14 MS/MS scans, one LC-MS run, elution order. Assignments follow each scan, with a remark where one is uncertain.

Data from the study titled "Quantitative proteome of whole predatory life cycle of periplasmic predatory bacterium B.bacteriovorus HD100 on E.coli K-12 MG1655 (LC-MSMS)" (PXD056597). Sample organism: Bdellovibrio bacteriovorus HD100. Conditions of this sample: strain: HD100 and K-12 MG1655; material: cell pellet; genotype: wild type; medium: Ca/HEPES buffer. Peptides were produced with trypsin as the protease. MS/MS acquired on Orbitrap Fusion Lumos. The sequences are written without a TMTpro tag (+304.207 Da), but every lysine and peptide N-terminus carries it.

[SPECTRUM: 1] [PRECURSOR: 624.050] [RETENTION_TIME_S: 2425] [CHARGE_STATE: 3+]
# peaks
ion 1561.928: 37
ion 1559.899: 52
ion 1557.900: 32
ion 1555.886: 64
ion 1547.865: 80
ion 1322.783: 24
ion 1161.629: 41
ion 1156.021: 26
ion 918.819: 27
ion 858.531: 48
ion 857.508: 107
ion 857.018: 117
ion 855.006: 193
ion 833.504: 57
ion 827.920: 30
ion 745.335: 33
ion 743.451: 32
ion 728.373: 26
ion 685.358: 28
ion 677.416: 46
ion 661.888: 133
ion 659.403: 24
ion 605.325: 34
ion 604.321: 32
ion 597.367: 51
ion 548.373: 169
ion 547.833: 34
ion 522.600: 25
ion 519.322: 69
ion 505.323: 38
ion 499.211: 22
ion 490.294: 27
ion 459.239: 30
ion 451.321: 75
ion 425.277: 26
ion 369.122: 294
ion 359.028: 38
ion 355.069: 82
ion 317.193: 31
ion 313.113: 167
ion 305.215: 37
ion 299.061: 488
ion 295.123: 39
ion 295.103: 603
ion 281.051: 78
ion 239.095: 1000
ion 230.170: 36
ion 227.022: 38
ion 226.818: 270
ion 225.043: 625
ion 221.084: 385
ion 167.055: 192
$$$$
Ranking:
- KYHGVEPK [probable]
Explained peaks:
y1	451.32
y2	548.37
y3	677.42
y5	833.50
b3²⁺	519.32
b4²⁺	547.83
b5²⁺	597.37
b6	1322.78
b6²⁺	661.89
y3-H2O	659.40
intact tag	305.22

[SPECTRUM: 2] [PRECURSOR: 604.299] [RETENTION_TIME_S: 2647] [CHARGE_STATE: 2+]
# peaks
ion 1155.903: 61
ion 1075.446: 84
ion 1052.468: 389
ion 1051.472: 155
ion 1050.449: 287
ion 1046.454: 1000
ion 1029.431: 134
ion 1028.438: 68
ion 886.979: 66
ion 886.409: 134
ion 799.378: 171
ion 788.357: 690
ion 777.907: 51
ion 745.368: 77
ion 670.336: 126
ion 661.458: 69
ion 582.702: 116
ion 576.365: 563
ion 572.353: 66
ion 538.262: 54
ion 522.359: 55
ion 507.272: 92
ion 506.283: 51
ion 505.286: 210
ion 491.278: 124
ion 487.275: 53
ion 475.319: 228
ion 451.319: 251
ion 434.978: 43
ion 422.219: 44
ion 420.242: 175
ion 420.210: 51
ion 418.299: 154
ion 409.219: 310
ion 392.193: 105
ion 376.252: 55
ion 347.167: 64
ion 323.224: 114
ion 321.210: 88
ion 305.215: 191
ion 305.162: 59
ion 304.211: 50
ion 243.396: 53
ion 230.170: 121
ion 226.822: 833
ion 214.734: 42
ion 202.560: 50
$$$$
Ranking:
- DSYESFR [confident]
Explained peaks:
y3	409.22
y4	538.26
y6	788.36
b1	420.24
b2	507.27
b3	670.34
b4	799.38
b5	886.41
y2-NH3	305.16
y3-NH3	392.19
intact tag	305.22

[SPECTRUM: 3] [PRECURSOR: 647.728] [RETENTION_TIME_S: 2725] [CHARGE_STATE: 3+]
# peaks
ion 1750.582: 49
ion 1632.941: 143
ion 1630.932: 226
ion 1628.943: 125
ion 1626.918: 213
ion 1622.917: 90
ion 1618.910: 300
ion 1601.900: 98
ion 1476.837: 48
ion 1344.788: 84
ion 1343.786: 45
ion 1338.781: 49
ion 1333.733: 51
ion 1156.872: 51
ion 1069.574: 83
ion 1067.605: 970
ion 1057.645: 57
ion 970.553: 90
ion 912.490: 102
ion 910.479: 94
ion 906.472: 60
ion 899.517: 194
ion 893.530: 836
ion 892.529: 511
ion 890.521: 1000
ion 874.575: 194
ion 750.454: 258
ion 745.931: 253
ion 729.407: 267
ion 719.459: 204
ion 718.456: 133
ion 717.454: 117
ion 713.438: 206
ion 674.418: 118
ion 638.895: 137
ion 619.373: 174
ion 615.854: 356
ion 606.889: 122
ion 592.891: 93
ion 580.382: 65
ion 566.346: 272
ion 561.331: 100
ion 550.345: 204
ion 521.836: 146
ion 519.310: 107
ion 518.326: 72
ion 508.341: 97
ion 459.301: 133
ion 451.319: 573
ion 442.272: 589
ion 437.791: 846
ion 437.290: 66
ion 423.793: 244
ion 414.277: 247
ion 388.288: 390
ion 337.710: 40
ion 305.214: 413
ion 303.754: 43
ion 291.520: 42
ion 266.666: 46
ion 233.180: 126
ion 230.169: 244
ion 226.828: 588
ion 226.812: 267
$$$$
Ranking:
- HKPAGLYDK [confident]
Explained peaks:
y1	451.32
y2	566.35
y3	729.41
y5	899.52
y6	970.55
y7	1067.61
y8²⁺	750.45
b1	442.27
b2	874.58
b2²⁺	437.79
b4²⁺	521.84
b5²⁺	550.35
b6²⁺	606.89
b8²⁺	745.93
a1	414.28
intact tag	305.21

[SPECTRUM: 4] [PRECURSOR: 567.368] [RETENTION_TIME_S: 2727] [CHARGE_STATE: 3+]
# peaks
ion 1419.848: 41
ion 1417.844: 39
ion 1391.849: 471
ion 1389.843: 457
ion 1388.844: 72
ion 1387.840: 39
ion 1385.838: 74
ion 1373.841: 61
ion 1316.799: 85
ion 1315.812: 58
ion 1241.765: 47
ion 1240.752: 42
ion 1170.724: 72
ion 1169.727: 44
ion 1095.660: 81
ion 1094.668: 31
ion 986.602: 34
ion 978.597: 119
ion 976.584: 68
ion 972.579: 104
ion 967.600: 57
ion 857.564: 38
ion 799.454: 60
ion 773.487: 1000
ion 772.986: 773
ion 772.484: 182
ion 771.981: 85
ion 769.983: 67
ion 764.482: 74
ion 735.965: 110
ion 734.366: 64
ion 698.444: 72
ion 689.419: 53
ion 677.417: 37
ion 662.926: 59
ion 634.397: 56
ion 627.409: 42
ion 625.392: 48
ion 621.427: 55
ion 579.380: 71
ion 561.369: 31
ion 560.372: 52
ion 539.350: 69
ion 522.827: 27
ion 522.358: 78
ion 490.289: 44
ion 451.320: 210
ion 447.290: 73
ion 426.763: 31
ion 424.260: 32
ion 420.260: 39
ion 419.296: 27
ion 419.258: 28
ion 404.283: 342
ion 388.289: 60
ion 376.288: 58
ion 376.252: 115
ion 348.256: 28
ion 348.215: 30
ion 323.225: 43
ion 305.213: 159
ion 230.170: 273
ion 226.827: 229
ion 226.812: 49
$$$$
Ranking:
- AALEKQK [probable]
Explained peaks:
y1	451.32
y2	579.38
y5²⁺	627.41
y6²⁺	662.93
b1	376.25
b2	447.29
b3	560.37
b4	689.42
b5²⁺	561.37
b6²⁺	625.39
a1	348.26
a2	419.30
intact tag	305.21

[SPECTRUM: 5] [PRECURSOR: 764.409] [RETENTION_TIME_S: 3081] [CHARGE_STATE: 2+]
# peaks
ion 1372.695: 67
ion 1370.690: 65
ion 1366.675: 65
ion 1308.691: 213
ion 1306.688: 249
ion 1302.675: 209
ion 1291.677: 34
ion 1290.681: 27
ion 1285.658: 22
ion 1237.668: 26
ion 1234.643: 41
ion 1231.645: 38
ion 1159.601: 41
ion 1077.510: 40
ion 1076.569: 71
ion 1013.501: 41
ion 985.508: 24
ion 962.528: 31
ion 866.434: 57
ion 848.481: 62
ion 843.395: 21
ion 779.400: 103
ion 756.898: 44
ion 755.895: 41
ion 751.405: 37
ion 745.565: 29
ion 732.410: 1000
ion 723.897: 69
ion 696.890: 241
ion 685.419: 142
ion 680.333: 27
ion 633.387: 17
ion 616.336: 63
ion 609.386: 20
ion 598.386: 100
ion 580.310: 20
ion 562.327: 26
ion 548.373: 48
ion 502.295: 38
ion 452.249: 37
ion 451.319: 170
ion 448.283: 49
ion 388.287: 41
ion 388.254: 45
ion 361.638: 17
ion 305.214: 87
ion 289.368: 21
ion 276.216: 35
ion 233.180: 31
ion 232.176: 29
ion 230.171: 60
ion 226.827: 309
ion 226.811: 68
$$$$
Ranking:
- M[Oxidation]NNYSFK [confident]
Explained peaks:
y1	451.32
y2	598.39
y3	685.42
y4	848.48
y5	962.53
y6	1076.57
b1	452.25
b3	680.33
b4	843.40
b2-CH4SO	502.30
b3-CH4SO	616.34
b4-CH4SO	779.40
b5-CH4SO	866.43
b6-CH4SO	1013.50
precursor-CH4SO²⁺	732.41
precursor-NH3²⁺	755.90
intact tag	305.21

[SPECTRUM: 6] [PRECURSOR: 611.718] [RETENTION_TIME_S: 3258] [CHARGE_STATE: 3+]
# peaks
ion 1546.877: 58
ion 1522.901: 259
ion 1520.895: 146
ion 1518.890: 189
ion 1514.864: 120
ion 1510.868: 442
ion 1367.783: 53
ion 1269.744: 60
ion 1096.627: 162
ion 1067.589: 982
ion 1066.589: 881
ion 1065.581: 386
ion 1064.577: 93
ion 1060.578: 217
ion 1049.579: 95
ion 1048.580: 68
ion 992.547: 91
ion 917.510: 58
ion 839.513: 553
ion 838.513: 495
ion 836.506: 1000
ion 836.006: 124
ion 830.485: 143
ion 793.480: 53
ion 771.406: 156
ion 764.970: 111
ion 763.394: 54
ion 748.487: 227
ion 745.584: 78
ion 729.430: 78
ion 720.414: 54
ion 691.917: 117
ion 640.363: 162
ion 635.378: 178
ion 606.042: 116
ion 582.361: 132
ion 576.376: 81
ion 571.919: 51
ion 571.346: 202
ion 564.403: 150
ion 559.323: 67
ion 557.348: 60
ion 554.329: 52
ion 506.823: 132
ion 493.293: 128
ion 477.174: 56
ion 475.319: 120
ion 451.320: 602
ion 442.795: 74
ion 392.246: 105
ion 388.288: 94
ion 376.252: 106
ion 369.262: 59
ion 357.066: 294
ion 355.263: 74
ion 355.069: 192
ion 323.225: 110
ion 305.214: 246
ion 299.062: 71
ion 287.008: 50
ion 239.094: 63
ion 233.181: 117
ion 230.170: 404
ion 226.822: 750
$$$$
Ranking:
- KFQEQLK [probable]
Explained peaks:
y1	451.32
y2	564.40
y6	1096.63
b1²⁺	369.26
b2²⁺	442.80
b3²⁺	506.82
b4²⁺	571.35
b5	1269.74
b5²⁺	635.38
b6²⁺	691.92
precursor-NH3³⁺	606.04
intact tag	305.21

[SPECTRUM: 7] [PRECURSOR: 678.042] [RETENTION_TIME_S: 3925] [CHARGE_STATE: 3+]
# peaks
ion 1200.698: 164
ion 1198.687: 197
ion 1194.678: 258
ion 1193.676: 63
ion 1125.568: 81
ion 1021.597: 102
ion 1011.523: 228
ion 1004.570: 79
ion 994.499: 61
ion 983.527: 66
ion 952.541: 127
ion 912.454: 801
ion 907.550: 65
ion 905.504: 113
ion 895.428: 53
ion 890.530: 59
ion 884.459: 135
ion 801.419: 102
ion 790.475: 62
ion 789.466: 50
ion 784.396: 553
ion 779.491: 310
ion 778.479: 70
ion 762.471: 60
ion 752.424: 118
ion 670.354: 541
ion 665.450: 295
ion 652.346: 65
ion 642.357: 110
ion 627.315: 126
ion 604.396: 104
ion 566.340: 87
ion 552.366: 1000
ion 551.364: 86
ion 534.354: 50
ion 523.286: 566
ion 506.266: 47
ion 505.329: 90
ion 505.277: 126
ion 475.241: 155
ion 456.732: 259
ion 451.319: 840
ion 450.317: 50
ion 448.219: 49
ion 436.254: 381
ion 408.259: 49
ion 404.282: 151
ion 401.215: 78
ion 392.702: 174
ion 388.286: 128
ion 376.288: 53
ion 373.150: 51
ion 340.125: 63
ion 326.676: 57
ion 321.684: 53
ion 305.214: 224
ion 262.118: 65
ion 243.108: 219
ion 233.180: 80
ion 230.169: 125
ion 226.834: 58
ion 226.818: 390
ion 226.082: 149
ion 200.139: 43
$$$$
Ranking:
- MSFNQVNQNLTK [confident]
Explained peaks:
y1	451.32
y2	552.37
y3	665.45
y4	779.49
y5	907.55
y6	1021.60
b1	436.25
b2	523.29
b3	670.35
b4	784.40
b5	912.45
b6	1011.52
b7	1125.57
y2-H2O	534.35
y4-NH3	762.47
y5-NH3	890.53
y6-NH3	1004.57
b2-H2O	505.28
b3-H2O	652.35
b5-NH3	895.43
b6-NH3	994.50
a1	408.26
a3	642.36
a5	884.46
a6	983.53
int NQ	243.11
int FN	262.12
intact tag	305.21

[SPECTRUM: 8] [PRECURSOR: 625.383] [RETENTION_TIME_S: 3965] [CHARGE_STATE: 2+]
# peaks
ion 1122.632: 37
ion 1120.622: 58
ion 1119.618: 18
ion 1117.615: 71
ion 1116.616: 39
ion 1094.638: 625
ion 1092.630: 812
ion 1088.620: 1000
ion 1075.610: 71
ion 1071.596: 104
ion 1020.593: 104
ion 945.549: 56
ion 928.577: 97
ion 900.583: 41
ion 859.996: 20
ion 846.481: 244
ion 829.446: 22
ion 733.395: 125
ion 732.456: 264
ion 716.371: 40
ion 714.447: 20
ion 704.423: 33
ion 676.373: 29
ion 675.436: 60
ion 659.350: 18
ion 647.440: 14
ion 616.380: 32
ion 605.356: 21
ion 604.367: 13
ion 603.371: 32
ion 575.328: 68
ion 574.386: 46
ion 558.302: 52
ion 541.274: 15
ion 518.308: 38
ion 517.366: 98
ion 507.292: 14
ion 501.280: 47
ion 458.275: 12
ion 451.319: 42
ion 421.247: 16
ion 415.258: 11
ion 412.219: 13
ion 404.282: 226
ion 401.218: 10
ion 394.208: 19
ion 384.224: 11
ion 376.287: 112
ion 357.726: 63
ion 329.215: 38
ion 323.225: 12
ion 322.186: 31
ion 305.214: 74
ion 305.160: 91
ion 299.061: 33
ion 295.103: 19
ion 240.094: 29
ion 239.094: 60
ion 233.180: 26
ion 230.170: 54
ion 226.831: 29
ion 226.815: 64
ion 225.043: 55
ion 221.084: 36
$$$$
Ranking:
- VIGTGPVFR [confident]
Explained peaks:
y2	322.19
y4	518.31
y5	575.33
y6	676.37
y7	733.40
y8	846.48
b1	404.28
b2	517.37
b3	574.39
b4	675.44
b5	732.46
b7	928.58
y2-NH3	305.16
y4-NH3	501.28
y5-NH3	558.30
y6-NH3	659.35
y7-NH3	716.37
b5-H2O	714.45
a1	376.29
a4	647.44
a7	900.58
precursor-H2O²⁺	616.38
int GPVF	401.22
intact tag	305.21

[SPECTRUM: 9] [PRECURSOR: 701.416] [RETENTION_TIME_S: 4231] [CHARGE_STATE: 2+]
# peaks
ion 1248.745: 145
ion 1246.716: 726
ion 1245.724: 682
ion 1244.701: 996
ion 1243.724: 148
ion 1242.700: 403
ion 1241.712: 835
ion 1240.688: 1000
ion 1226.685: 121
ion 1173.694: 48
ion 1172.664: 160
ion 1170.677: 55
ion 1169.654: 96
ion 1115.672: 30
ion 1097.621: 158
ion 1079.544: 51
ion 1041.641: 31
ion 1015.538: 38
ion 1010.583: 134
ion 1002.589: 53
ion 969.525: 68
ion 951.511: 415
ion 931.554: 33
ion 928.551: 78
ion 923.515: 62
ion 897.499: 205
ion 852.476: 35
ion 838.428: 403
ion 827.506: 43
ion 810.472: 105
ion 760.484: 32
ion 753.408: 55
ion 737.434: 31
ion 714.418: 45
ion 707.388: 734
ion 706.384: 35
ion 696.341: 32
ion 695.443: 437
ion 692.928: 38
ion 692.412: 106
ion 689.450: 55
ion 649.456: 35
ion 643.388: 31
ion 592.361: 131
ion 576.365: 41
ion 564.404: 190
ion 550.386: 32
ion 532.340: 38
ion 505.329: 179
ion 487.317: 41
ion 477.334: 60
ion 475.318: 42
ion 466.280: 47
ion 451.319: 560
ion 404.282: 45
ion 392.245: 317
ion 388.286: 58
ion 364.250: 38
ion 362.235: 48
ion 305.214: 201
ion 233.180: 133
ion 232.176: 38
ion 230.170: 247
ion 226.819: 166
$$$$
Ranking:
- SLSDMLK [confident]
Explained peaks:
y1	451.32
y2	564.40
y3	695.44
y4	810.47
y5	897.50
y6	1010.58
b1	392.25
b2	505.33
b3	592.36
b4	707.39
b5	838.43
b6	951.51
b2-H2O	487.32
a1	364.25
a2	477.33
a6	923.52
precursor-H2O²⁺	692.41
intact tag	305.21

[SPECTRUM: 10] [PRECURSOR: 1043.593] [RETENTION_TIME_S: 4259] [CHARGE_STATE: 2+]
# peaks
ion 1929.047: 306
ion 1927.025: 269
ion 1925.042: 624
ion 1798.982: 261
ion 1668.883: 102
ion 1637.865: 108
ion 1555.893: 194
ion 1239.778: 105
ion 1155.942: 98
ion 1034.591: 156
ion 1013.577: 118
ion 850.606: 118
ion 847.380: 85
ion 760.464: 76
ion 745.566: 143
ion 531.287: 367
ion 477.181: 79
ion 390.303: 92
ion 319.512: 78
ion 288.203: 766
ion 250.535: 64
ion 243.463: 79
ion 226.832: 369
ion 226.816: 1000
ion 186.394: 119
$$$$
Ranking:
- IKEFLSNDQDIR [probable]
Explained peaks:
y2	288.20
y4	531.29
y7	847.38
y11	1668.88
b2	850.61
b5	1239.78
b8	1555.89
b10	1798.98
a1	390.30
precursor-H2O²⁺	1034.59

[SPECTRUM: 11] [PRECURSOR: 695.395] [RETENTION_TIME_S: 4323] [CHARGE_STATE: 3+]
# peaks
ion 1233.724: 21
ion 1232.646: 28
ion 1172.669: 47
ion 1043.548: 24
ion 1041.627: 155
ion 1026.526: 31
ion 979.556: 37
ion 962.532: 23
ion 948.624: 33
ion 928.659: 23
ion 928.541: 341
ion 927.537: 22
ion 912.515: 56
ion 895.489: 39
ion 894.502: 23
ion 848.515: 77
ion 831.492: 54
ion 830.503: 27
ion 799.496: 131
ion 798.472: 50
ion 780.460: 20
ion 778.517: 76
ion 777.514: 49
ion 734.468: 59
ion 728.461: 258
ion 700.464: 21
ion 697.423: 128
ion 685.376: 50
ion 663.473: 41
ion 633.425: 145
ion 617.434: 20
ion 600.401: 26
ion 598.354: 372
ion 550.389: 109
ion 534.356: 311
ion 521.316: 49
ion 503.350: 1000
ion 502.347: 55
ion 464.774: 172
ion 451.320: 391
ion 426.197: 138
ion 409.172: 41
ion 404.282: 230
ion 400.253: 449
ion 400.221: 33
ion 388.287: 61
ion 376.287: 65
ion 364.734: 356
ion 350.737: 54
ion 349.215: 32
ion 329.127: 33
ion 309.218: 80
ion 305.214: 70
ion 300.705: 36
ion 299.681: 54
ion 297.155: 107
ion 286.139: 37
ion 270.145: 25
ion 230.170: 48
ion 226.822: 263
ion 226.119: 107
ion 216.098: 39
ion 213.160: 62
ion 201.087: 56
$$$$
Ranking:
- VVPQAELMNTVM[Oxidation]K [confident]
Explained peaks:
y1	451.32
y2	598.35
y2²⁺	299.68
y3	697.42
y3²⁺	349.22
y4	798.47
y5	912.52
y6	1043.55
b1	404.28
b2	503.35
b3	600.40
b4	728.46
b5	799.50
b6	928.54
b7	1041.63
b8	1172.67
y2-CH4SO	534.36
y3-CH4SO	633.43
y4-CH4SO	734.47
y4-H2O	780.46
y5-CH4SO	848.52
y5-H2O	894.50
y5-NH3	895.49
y6-CH4SO	979.56
y6-NH3	1026.53
a1	376.29
a4	700.46
int AE	201.09
int NT	216.10
int PQ	226.12
int PQA	297.16
int PQAE	426.20
intact tag	305.21

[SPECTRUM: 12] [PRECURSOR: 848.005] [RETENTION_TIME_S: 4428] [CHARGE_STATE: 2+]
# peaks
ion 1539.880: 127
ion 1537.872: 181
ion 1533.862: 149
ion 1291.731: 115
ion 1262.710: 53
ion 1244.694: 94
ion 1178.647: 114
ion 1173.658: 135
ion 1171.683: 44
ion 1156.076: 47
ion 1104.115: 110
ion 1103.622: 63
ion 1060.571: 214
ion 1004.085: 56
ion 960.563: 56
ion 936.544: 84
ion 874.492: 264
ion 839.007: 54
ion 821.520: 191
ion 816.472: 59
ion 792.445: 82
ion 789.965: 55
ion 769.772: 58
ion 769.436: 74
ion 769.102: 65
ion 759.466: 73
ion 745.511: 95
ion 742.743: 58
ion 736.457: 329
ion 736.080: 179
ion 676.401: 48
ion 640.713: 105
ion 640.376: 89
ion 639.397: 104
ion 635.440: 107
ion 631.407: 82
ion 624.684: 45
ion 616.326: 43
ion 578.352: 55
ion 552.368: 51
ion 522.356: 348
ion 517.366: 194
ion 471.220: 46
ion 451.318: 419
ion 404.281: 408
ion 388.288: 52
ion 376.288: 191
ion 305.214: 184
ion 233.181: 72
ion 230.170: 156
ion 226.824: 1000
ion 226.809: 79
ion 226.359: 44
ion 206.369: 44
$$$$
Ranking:
- VINQDWIAK [confident]
Explained peaks:
y1	451.32
y2	522.36
y3	635.44
y4	821.52
y5	936.54
y7	1178.65
y8	1291.73
b1	404.28
b2	517.37
b3	631.41
b4	759.47
b5	874.49
b6	1060.57
b7	1173.66
b8	1244.69
a1	376.29
precursor-H2O²⁺	839.01
int INQD	471.22
intact tag	305.21

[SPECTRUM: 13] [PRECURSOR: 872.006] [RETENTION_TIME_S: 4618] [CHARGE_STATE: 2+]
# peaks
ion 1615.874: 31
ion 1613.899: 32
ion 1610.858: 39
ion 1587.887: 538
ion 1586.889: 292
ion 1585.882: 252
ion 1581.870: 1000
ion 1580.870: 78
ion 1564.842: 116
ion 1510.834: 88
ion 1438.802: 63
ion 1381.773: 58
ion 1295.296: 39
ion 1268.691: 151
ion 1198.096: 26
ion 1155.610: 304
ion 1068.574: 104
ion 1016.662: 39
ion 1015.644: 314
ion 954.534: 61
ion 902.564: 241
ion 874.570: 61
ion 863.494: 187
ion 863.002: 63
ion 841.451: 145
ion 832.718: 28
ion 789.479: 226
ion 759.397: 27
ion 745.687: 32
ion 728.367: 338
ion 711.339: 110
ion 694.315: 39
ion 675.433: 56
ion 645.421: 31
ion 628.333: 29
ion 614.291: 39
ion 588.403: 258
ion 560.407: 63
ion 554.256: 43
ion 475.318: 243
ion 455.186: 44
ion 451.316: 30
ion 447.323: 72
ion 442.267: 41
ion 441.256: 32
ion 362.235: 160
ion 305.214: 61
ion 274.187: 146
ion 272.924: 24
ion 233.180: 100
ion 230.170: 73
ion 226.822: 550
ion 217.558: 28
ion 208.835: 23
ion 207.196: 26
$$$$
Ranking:
- GLISNILPNNEVR [possible]
- GLISNIIPNNEVR [possible]
Explained peaks (first sequence):
y2	274.19
y6	728.37
y7	841.45
y8	954.53
y9	1068.57
y10	1155.61
y11	1268.69
y12	1381.77
b1	362.24
b2	475.32
b3	588.40
b4	675.43
b5	789.48
b6	902.56
b7	1015.64
y5-NH3	614.29
y6-NH3	711.34
a2	447.32
a3	560.41
a6	874.57
precursor-H2O²⁺	863.00
precursor-NH3²⁺	863.49
int PNNE	455.19
int PNNEV	554.26
intact tag	305.21

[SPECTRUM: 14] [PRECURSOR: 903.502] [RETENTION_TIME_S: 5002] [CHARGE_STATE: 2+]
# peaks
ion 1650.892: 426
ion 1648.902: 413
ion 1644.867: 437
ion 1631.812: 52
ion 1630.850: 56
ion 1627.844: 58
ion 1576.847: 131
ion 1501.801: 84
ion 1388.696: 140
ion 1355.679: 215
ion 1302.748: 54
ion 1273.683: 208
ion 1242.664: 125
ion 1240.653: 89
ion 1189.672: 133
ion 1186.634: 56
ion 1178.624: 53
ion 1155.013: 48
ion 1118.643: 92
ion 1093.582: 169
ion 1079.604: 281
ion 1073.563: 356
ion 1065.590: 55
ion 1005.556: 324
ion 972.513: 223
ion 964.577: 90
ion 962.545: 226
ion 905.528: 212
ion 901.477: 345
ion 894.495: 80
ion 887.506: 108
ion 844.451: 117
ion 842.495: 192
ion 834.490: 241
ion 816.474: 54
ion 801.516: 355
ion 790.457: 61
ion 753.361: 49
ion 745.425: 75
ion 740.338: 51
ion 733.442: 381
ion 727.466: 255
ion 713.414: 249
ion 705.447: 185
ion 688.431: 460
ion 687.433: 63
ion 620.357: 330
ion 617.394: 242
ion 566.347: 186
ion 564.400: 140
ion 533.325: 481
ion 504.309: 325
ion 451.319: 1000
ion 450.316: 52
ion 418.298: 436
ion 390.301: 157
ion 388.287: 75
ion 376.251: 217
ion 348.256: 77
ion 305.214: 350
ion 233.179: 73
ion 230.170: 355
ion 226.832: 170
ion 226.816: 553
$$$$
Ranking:
- IDSITAGMFDK [likely]
- LDSITAGMFDK [unlikely]
Explained peaks (first sequence):
y1	451.32
y2	566.35
y3	713.41
y4	844.45
y5	901.48
y6	972.51
y7	1073.56
y8	1186.63
y9	1273.68
y10	1388.70
b1	418.30
b2	533.33
b3	620.36
b4	733.44
b5	834.49
b6	905.53
b7	962.55
b8	1093.58
b9	1240.65
b10	1355.68
b5-H2O	816.47
b6-H2O	887.51
a1	390.30
a4	705.45
a8	1065.59
precursor-H2O²⁺	894.50
intact tag	305.21
Likely co-fragmented peptide: AQLAIYDYIK (2+), giving b2 504.31, y2 564.40, b3 617.39, b4 688.43, y3 727.47, b5 801.52, y4 842.50, b6 964.58, y5 1005.56, b7 1079.60, y6 1118.64, y7 1189.67, b8 1242.66